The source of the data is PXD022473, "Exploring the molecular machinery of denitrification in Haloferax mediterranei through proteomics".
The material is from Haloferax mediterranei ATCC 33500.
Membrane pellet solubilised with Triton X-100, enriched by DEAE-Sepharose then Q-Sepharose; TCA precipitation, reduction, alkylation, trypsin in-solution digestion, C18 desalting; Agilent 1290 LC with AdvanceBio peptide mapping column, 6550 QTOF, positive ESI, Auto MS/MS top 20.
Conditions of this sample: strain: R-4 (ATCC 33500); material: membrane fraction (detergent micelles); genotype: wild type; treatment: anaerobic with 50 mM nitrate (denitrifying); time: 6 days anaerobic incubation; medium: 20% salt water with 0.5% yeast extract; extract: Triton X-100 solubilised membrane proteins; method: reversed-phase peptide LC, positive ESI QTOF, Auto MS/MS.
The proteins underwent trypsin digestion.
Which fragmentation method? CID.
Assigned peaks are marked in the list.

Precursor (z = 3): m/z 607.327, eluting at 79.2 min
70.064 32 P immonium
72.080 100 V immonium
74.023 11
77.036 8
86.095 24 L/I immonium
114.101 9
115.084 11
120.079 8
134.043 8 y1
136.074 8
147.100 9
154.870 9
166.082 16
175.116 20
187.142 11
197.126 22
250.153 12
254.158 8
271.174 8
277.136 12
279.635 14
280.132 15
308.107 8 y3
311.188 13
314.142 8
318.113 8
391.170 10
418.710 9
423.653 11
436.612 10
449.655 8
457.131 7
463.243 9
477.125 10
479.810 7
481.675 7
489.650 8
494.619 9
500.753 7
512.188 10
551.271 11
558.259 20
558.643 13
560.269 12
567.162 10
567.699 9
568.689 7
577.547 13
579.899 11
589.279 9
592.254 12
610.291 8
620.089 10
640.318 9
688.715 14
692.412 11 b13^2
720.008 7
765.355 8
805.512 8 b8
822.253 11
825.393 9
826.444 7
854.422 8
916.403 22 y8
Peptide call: LSPVPVVLVPRPEESSD
Reliability: probable, 90%
Modifications: none | Share of listed intensity explained: 27% | Source protein: Stress response protein (uspA, I3R6I9) | Taxon: Haloferax mediterranei | Observed mass: 1818.959 Da | Residues whose order the peaks leave open: L1-L8, P10-E13